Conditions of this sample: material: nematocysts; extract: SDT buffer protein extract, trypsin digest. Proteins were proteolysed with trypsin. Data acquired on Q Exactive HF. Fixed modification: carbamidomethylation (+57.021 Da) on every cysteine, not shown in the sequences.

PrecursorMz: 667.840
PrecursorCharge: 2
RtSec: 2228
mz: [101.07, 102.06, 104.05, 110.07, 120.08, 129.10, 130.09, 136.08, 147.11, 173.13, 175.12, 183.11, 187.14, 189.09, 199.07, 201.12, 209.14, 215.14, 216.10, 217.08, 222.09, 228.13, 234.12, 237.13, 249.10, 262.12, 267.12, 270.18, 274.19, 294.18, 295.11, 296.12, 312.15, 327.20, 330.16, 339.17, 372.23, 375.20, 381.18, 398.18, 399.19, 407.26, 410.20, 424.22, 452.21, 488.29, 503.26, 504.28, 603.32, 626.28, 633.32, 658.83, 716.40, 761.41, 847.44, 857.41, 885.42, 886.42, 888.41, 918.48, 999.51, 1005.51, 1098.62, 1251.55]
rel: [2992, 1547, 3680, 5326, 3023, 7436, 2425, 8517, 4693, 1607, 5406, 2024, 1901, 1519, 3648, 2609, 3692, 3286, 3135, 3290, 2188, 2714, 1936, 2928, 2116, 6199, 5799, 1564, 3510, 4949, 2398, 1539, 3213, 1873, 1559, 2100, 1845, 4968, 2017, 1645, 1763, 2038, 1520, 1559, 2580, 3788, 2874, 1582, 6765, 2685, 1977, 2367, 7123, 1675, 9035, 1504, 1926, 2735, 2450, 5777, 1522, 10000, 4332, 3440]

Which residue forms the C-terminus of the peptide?
R, that is, arginine.

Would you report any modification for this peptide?
No, there is none to report.

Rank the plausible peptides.
ESLSAMLDANKR (prob. 0.99)

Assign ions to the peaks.
102.06 [a1]; 104.05 [imm(M)]; 175.12 [y1]; 189.09 [a2]; 199.07 [b2-H2O]; 217.08 [b2]; 312.15 [b3-H2O]; 330.16 [b3]; 399.19 [b4-H2O]; 424.22 [y7 2+]; 488.29 [y4]; 503.26 [y9 2+]; 603.32 [y5]; 658.83 [parent-H2O 2+]; 716.40 [y6]; 847.44 [y7]; 918.48 [y8]; 1005.51 [y9]

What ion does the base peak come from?
The peak at m/z 1005.51 is y9: the last 9 residues (SAMLDANKR), charge 1+.